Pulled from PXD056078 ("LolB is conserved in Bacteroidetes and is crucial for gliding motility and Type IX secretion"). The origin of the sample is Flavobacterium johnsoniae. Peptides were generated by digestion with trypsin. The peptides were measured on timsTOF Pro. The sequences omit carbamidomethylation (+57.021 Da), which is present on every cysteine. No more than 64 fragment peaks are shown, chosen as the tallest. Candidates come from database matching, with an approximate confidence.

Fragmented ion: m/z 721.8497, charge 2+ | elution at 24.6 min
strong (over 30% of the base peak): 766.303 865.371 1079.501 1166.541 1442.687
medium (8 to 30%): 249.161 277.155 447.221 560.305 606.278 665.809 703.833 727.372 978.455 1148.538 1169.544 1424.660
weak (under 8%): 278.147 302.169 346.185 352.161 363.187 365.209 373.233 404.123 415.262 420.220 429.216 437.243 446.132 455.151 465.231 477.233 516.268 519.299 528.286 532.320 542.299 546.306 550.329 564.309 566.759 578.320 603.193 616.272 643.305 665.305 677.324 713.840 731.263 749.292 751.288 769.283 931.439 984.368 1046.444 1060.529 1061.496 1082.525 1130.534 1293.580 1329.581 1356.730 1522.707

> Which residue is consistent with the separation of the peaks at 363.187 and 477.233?
Peak-to-peak difference 114.046; matches asparagine (N), residue mass 114.043.

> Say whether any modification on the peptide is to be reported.
No, nothing to report.

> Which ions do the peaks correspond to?
363.187 -> y3 +SEK; 477.233 -> y4 +N; 606.278 -> y5 +E; 766.303 -> y6 +C; 865.371 -> y7 +V; 978.455 -> y8 +L; 1079.501 -> y9 +T; 1166.541 -> y10 +S; 1329.581 -> y11 +Y; 665.305 -> y11 2+; 277.155 -> b2 +IY; 465.231 -> b4 +ST; 578.320 -> b5 +L; 749.292 -> y6-NH3; 1061.496 -> y9-H2O; 1148.538 -> y10-H2O; 447.221 -> b4-H2O; 560.305 -> b5-H2O; 249.161 -> a2; 1442.687 -> p; 302.169 -> int. STL; 404.123 -> int. CEN

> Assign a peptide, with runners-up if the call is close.
* IYSTLVCENSEK	0.99

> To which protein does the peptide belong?
Candidate beta-glycosyltransferase Glycosyltransferase family 2 (Fjoh_0343, A5FN38), residues 110 to 121.

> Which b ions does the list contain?
b2, b4 and b5.